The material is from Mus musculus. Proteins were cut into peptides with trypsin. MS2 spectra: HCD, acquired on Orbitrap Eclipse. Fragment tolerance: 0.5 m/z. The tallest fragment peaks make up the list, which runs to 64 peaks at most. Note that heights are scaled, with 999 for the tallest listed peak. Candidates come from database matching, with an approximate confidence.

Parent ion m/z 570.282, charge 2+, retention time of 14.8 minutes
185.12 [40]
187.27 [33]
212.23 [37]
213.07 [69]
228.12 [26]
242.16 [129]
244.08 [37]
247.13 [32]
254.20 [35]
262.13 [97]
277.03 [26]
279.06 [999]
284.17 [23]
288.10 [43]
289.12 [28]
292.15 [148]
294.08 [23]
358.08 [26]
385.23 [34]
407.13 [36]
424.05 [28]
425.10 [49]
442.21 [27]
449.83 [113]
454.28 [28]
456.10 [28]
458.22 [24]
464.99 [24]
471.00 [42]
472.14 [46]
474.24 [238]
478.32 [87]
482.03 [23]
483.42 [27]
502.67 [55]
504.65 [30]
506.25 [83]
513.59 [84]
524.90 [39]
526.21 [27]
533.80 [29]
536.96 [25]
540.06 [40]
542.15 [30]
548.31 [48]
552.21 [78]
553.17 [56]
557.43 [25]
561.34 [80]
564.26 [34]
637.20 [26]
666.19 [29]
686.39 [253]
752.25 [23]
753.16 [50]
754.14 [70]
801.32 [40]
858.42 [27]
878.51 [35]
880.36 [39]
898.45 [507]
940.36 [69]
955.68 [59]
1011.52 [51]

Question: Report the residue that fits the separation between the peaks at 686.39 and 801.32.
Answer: The gap comes to 114.93. The residue that fits is aspartate (D), residue mass 115.03.

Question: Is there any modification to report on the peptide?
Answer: The answer is no.

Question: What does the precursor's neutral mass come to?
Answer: 1138.549 Da, calculated as (m/z − 1.00728) × 2.

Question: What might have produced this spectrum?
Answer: LKPDPDPDDK
Reliability: very strong
Also possible: nothing close

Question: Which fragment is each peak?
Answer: 242.16: b2, 262.13: y2, 449.83: y8++, 454.28: b4, 474.24: y4, 513.59: y9++, 686.39: y6, 801.32: y7, 878.51: b8, 880.36: y8-H2O, 898.45: y8

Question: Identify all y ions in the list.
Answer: y2, y4, y6, y7, y8 and y9.

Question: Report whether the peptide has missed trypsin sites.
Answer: No missed cleavages.